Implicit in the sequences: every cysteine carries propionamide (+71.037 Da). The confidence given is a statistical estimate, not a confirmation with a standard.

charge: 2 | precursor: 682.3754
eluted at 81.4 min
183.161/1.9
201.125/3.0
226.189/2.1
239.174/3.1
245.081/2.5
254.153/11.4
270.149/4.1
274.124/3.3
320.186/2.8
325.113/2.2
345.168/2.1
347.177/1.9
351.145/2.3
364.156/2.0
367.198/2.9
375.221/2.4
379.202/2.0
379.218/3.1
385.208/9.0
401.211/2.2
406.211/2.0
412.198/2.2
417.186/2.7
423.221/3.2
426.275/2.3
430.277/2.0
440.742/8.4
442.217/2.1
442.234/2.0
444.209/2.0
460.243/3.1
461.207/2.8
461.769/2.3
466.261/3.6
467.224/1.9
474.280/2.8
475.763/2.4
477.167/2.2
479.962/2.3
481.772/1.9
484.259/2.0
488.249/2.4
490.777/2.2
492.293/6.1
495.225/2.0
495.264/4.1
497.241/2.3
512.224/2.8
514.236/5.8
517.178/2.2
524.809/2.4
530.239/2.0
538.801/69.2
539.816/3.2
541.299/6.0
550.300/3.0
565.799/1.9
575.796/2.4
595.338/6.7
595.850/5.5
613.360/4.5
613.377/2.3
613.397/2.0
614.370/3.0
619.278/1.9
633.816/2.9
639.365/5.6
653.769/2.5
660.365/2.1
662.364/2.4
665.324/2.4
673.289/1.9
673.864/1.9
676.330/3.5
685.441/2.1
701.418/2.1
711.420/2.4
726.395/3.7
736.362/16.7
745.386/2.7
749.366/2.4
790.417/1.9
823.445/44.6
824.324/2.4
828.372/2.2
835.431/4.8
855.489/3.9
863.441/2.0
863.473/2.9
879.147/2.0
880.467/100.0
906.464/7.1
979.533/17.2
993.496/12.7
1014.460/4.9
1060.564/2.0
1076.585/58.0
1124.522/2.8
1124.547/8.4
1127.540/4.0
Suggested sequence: SSLPVGPSFLGFR (prob. 0.99)
Modifications: none
Formula: C64H98N16O17
Theoretical neutral mass: 1362.7296 Da
Error: +4.9 ppm
Intensity explained: 59%
Bond coverage: 9 of 12
Cleavage: one end was not made by the enzyme
Annotated peaks: int(SL) = 201.125 | b3-H2O = 270.149 | b4-H2O = 367.198 | y3 = 379.202 | b4 = 385.208 | y8^2 = 440.742 | b5-H2O = 466.261 | y4-H2O = 474.280 | y4 = 492.293 | y10^2 = 538.801 | b6 = 541.299 | y11^2 = 595.338 | y5 = 639.365 | prec-NH3^2 = 673.864 | y6 = 726.395 | y7 = 823.445 | y8-NH3 = 863.441 | y8 = 880.467 | y9 = 979.533 | y10 = 1076.585

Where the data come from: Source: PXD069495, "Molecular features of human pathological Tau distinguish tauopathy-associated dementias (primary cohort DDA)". Sample organism: Homo sapiens. Sample details: material: cerebral cortex; clinical group: chronic traumatic encephalopathy; extract: sarkosyl-insoluble fraction. Peptides were produced with trypsin as the protease. The spectra were recorded on timsTOF Pro.